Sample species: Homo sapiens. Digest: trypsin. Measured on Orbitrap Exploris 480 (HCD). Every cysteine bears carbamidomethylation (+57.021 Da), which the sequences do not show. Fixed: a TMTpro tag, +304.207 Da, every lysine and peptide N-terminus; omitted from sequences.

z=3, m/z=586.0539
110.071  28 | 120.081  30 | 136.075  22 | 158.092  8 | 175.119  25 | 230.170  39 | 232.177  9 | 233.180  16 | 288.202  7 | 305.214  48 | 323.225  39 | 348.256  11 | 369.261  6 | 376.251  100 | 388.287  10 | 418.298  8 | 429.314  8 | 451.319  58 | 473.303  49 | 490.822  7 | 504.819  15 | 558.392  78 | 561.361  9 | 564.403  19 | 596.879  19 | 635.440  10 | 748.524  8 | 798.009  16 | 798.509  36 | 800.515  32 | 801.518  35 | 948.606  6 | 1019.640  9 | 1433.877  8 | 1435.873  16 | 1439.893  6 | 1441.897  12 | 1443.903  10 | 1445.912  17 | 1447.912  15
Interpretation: KAAELALK (99%)
Monoisotopic mass: 1755.1440 Da
Precursor mass error: -2.3 ppm
Bond coverage: 6 of 7
Organism: Homo sapiens
Neutral mass: 1755.140 Da
Marked peaks: [(451.319, "y_1"), (564.403, "y_2"), (635.440, "y_3"), (748.524, "y_4"), (948.606, "y_6"), (1019.640, "y_7"), (369.261, "b_1++"), (504.819, "b_4++"), (561.361, "b_5++"), (596.879, "b_6++"), (305.214, "tag ion")]